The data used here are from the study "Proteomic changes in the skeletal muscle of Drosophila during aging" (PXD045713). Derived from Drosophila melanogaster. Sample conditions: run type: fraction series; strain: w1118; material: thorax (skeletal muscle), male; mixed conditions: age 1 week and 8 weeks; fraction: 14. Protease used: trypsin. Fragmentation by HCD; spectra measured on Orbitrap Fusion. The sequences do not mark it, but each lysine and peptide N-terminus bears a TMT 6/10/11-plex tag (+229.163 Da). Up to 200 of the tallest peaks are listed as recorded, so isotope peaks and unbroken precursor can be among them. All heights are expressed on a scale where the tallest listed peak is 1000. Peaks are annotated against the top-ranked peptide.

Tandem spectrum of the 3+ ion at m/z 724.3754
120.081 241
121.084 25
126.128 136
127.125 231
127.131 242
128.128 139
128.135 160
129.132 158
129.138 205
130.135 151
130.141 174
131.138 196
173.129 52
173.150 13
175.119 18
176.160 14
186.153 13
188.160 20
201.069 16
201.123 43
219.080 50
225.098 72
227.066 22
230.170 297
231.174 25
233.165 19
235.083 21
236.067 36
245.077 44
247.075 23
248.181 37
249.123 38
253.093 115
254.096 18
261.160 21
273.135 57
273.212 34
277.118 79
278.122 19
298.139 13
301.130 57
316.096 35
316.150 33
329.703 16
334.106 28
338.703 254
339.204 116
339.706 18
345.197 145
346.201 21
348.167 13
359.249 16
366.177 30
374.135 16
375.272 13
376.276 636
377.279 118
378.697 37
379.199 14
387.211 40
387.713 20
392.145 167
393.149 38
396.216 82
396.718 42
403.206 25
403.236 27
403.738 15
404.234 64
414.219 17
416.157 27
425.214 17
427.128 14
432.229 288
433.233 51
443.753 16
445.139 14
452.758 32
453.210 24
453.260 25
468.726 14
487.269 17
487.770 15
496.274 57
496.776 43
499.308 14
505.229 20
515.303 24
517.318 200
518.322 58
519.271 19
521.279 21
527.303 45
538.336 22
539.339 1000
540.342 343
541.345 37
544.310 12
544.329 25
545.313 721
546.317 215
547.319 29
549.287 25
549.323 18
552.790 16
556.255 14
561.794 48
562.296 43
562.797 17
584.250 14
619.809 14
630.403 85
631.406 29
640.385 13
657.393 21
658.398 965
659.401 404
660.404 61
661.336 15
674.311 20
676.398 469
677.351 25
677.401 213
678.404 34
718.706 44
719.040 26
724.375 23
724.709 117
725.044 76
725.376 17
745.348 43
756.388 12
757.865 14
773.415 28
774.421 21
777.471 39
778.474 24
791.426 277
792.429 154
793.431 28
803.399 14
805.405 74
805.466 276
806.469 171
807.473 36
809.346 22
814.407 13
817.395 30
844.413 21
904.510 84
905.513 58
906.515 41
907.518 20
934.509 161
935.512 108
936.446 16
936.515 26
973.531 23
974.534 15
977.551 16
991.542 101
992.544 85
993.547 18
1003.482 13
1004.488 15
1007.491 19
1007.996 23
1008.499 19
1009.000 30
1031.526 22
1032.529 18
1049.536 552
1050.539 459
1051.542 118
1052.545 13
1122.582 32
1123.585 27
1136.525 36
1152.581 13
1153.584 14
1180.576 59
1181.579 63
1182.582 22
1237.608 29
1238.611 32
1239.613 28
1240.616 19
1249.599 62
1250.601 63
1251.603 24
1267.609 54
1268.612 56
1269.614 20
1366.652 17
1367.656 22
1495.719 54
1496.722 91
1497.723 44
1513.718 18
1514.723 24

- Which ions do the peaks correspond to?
  376.276 y1 +K, 539.339 y2 +Y, 676.398 y3 +H, 338.703 y3²⁺, 791.426 y4 +D, 396.216 y4²⁺, 904.510 y5 +L, 452.758 y5²⁺, 991.542 y6 +S, 496.274 y6²⁺, 1122.582 y7 +M, 561.794 y7²⁺, 1237.608 y8 +D, 1366.652 y9 +E, 1513.718 y10 +F, 345.197 b1 +D, 432.229 b2 +S, 545.313 b3 +I, 658.398 b4 +I, 805.466 b5 +F, 934.509 b6 +E, 1049.536 b7 +D, 1180.576 b8 +M, 1267.609 b9 +S, 1495.719 b11 +LD, 359.249 y1-NH3, 773.415 y4-H2O, 387.211 y4-H2O²⁺, 443.753 y5-H2O²⁺, 973.531 y6-H2O, 487.269 y6-H2O²⁺, 552.790 y7-H2O²⁺, 414.219 b2-H2O, 527.303 b3-H2O, 640.385 b4-H2O, 1031.526 b7-H2O, 1249.599 b9-H2O, 404.234 a2, 517.318 a3, 630.403 a4, 777.471 a5, 906.515 a6, 1152.581 a8, 1239.613 a9, 718.706 p-NH3³⁺, 724.375 p³⁺, 173.129 internal SI-CO, 201.069 internal MS-H2O, 201.123 internal SI, 219.080 internal MS, 225.098 internal DH-CO, 227.066 internal ED-H2O, 233.165 internal IF-CO, 245.077 internal ED, 247.075 internal DM, 249.123 internal FE-CO, 253.093 internal DH, 261.160 internal IF, 273.135 internal HY-CO, 277.118 internal FE, 298.139 internal SLD-H2O, 301.130 internal HY, 316.096 internal DMS-H2O, 316.150 internal SLD, 334.106 internal DMS, 366.177 internal LDH, 374.135 internal FED-H2O, 392.145 internal FED, 416.157 internal DHY, 453.210 internal SLDH, 505.229 internal IFED, 120.081 imm. F, 230.170 whole tag, 126.128 reporter ion, 127.125 reporter ion, 127.131 reporter ion, 128.128 reporter ion, 128.135 reporter ion, 129.132 reporter ion, 129.138 reporter ion, 130.135 reporter ion, 130.141 reporter ion, 131.138 reporter ion, 121.084 imm. F 13C, 231.174 whole tag 13C, 254.096 internal DH 13C, 278.122 internal FE 13C, 339.204 y3²⁺ 13C, 339.706 y3²⁺ 13C2, 346.201 b1 13C, 377.279 y1 13C, 387.713 y4-H2O²⁺ 13C, 393.149 internal FED 13C, 396.718 y4²⁺ 13C, 433.233 b2 13C, 453.260 y5²⁺ 13C, 487.770 y6-H2O²⁺ 13C, 496.776 y6²⁺ 13C, 518.322 a3 13C, 540.342 y2 13C, 541.345 y2 13C2, 546.317 b3 13C, 547.319 b3 13C2, 562.296 y7²⁺ 13C, 562.797 y7²⁺ 13C2, 631.406 a4 13C, 659.401 b4 13C, 660.404 b4 13C2, 677.401 y3 13C, 678.404 y3 13C2, 719.040 p-NH3³⁺ 13C, 774.421 y4-H2O 13C, 778.474 a5 13C, 792.429 y4 13C, 793.431 y4 13C2, 806.469 b5 13C, 807.473 b5 13C2, 905.513 y5 13C, 907.518 a6 13C, 935.512 b6 13C, 936.515 b6 13C2, 974.534 y6-H2O 13C, 992.544 y6 13C, 993.547 y6 13C2, 1032.529 b7-H2O 13C, 1050.539 b7 13C, 1051.542 b7 13C2, 1052.545 b7 13C3, 1123.585 y7 13C, 1153.584 a8 13C, 1181.579 b8 13C, 1182.582 b8 13C2, 1238.611 y8 13C, 1240.616 a9 13C, 1250.601 b9-H2O 13C, 1251.603 b9-H2O 13C2, 1268.612 b9 13C, 1269.614 b9 13C2, 1367.656 y9 13C, 1496.722 b11 13C, 1497.723 b11 13C2, 1514.723 y10 13C

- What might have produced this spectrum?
  - DSIIFEDMSLDHYK [0.99]